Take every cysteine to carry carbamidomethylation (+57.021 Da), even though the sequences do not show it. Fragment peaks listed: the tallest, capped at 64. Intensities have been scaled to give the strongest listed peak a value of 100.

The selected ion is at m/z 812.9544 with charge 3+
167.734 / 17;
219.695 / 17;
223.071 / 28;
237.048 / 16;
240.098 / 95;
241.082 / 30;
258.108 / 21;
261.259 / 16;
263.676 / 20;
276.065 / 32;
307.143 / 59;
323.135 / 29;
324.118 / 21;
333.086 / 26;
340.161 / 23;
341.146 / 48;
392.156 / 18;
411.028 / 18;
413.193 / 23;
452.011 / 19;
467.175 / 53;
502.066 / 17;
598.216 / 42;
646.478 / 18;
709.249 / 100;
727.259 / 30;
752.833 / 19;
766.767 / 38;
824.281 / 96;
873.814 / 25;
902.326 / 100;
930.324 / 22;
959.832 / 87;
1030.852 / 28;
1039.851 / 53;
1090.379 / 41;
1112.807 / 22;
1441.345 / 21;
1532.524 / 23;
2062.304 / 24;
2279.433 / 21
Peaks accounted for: y2 (307.143), y3 (467.175), y4 (598.216), y5 (727.259), y11++ (709.249), y12 (1532.524), y12++ (766.767), y13++ (824.281), y14++ (873.814), y15++ (902.326), y16++ (959.832), y17++ (1039.851), y18++ (1090.379), b2 (258.108), y17-H2O++ (1030.852), b2-H2O (240.098), b2-NH3 (241.082), b3-H2O (341.146), internal CD (276.065), internal CDG (333.086)
Putative peptide: EQTCDGVDDCGDRSDEMCCK (99%)
Intensity explained: 70%
Bonds covered: 12 of 19
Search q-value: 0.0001
Source protein: trypsin (LOC115589972, A0A671UGD5)
Precursor neutral mass: 2435.841 Da

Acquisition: The sample material stems from Sparus aurata. Sample conditions: material: liver; trial: net handling; time: 45 days. Digestion was done with trypsin. Acquisition instrument: Q Exactive.